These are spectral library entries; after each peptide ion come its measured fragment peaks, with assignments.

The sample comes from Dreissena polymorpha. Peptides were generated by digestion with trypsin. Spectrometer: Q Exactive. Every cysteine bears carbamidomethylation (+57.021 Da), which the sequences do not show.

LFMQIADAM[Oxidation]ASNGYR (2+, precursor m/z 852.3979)
120.081 16 imm. F
127.087 6
129.102 17
130.086 3
136.076 35 imm. Y
147.113 5
149.074 2
175.119 19 y1
197.128 3
201.123 6
214.155 5
215.138 3
233.164 14 a2
240.133 4
243.134 2
249.159 21
255.144 4
260.106 13
261.159 21 b2
272.171 100
277.154 8
407.174 3 int. FMQ
617.289 3
667.311 5 y6
688.320 7
821.386 11 y8-64
835.395 9
864.398 3
885.384 5 y8
936.413 8 y9-64
1000.410 6 y9
1007.448 22 y10-64
1008.466 10
1071.444 16 y10
1120.535 11 y11-64
1135.505 13
1184.540 7 y11
1312.620 3
1379.621 2
1426.615 6 y13-17
Posterior probability: 99%

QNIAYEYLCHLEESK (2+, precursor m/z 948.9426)
136.075 25 imm. Y
147.113 21 y1
175.118 12
181.060 14
198.087 25
225.098 48 b2-18
226.081 39 b2-17
228.134 13 int. NI
234.145 29 y2
243.108 100 b2
293.111 13 int. YE
311.171 51
338.182 23 b3-18
339.165 78 b3-17
345.175 14 y3-18
356.192 48 b3
363.185 12 y3
409.221 24 b4-18
410.202 57 b4-17
427.229 15 b4
492.231 20 y4
573.267 18 b5-17
605.319 19 y5
742.374 40 y6
816.369 16
902.399 40 y7
939.941 18 prec-18(2+)
940.440 26 prec-17(2+)
945.419 12
979.437 15
1015.483 34 y8
1050.471 15
1178.548 54 y9
1289.592 14 y10-18
1290.578 12 y10-17
1307.594 45 y10
1470.650 52 y11
1541.690 57 y12
1654.785 15 y13
1655.762 13
Posterior probability: 99%

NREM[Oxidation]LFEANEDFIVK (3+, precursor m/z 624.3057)
129.102 55 y1-18
130.087 16 y1-17
136.075 15
147.113 25 y1
175.119 21
187.144 53
201.123 24
202.082 16
213.084 20
215.139 14
233.165 14
244.092 16 int. NE
246.182 31 y2
274.119 27 b4(2+)
277.118 14 int. FE
359.120 17 int. NED
359.266 15 y3
400.193 20 b3
455.234 14
506.187 14 int. NEDF
506.328 17
547.229 81 b4
568.321 18
569.317 25
583.276 15
621.364 18 y5
632.319 68 a5
660.314 100 b5
670.367 25
715.385 15
743.391 16
750.393 14
807.380 34 b6
864.446 25 y7
872.422 33 b7-64
935.485 28 y8
936.436 27
959.456 29
1064.524 18 y9
1187.564 14
Posterior probability: 99%

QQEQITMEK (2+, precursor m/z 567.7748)
84.045 49 imm. E-18
84.081 63 imm. K-17
86.097 63 imm. L/I
101.071 28 a1
102.055 29 imm. E
104.053 33 imm. M
110.072 64
120.081 47
129.066 42
129.102 100 y1-18
130.086 31 y1-17
136.076 42
146.092 7
147.076 6
147.113 54 y1
158.092 8
175.119 70
211.118 8
212.102 16
213.275 34
239.114 19 b2-18
240.097 51 b2-17
258.108 19 int. QE
258.145 32 y2-18
271.121 7
276.155 26 y2
369.139 21 b3-17
407.199 23 y3
496.212 17 b4-18
508.242 54 y4
558.769 39 prec-18(2+)
621.326 26 y5
747.320 18
749.385 8 y6
843.394 6
846.445 7
860.398 10
878.428 20 y7
959.461 8
970.437 7 b8-18
Posterior probability: 99%

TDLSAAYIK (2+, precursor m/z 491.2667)
70.066 21
72.081 36
74.061 34 a1
84.045 10
84.081 30 imm. K-17
86.097 100 imm. L/I
101.071 11
110.072 11
120.081 25
129.066 19
129.102 35 y1-18
130.087 11 y1-17
136.076 32 imm. Y
145.097 9
147.113 27 y1
155.117 7
159.092 11
166.086 36
171.076 33
175.118 9
183.113 13 int. LS-18
189.087 33 a2
201.123 12 int. LS
213.052 16
217.082 45 b2
230.113 20 int. SAA
247.110 17
249.159 9
260.197 19 y2
365.181 9
393.178 14 int. SAAY
423.260 12 y3
458.275 20
494.298 8 y4
506.257 9
565.335 12 y5
621.331 8
652.366 38 y6
734.417 20
765.447 21 y7
Posterior probability: 99%